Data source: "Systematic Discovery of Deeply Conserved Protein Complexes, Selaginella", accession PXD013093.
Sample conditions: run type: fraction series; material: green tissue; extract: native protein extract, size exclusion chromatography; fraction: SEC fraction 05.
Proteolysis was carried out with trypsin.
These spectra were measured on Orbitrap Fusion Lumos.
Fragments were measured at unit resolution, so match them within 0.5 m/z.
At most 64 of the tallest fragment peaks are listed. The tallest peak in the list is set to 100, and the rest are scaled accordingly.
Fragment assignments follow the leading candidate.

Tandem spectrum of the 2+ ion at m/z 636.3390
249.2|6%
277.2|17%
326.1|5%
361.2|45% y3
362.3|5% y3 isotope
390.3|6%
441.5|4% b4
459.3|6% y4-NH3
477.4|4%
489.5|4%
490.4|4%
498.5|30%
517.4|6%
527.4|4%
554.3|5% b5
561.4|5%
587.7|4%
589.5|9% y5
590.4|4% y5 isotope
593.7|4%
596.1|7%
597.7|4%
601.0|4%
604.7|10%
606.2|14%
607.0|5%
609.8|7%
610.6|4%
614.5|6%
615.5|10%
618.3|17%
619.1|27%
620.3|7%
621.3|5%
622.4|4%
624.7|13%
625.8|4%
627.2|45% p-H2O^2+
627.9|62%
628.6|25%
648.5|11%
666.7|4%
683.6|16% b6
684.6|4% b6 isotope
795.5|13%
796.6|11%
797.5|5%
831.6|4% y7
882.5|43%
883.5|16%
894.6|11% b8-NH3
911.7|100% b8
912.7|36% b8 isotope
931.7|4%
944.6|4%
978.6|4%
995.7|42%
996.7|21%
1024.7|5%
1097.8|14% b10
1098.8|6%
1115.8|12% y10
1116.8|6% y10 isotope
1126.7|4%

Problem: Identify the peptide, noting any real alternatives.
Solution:
#1 RGQVLEIDGER - high, 99%

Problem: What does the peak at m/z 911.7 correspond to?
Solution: The annotation at m/z 911.7 is b8, which stands for the first 8 residues (RGQVLEID), charge 1+.

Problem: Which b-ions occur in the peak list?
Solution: b4, b5, b6, b8 and b10.

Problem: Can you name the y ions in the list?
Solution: y3, y5, y7 and y10.

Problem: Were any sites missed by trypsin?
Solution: The missed-cleavage count is 1, with no cut after R1.